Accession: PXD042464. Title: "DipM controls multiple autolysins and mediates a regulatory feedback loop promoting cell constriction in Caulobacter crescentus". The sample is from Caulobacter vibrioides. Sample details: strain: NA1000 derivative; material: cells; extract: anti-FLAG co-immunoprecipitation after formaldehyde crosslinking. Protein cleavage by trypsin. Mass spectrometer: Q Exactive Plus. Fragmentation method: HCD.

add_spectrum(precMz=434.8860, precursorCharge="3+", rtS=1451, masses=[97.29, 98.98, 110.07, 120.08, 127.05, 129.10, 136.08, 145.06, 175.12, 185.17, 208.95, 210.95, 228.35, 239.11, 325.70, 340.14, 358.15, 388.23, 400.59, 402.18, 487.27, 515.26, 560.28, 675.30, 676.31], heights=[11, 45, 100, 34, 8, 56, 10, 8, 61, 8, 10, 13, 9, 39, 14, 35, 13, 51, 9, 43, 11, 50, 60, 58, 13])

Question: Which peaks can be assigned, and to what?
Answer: y1 at 175.12, y3 at 388.23, y5 at 560.28, b2 at 239.11, b3 at 402.18, b4 at 515.26, a4 at 487.27, imm(H) at 110.07, imm(Y) at 136.08

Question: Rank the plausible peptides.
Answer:
1) HTYLLDGDNVR, 99%

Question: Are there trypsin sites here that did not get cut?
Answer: It has none.